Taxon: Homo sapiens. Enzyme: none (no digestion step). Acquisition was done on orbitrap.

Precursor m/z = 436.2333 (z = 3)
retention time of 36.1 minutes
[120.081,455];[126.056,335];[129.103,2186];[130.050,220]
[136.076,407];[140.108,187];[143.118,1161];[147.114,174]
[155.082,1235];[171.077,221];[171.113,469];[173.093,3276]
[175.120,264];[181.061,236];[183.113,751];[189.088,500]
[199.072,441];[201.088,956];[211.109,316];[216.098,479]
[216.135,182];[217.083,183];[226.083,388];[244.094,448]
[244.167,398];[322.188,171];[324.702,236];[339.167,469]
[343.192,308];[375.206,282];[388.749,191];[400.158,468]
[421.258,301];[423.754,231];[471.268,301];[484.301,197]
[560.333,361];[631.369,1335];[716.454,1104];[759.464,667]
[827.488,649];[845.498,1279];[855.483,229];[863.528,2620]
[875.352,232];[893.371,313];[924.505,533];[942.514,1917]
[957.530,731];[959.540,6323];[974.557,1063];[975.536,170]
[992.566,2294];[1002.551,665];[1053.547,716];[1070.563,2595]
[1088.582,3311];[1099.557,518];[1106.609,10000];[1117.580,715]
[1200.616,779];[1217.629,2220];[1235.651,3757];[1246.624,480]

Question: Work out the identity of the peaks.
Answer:
322.188: y2 +RF
421.258: y3 +V
324.702: y5^2 +AR
388.749: y6^2 +K
863.528: y7 +S
992.566: y8 +E
1106.609: y9 +N
1235.651: y10 +E
201.088: b2 +AE
560.333: y4-NH3
631.369: y5-NH3
759.464: y6-NH3
423.754: y7-NH3^2
974.557: y8-H2O
975.536: y8-NH3
173.093: a2
189.088: int. ES-CO
199.072: int. ES-H2O
216.098: int. EN-CO
216.135: int. SK
217.083: int. ES
226.083: int. EN-H2O
244.094: int. EN
120.081: immonium F

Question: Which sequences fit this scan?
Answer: AENESKARVRF
Match probability: 99%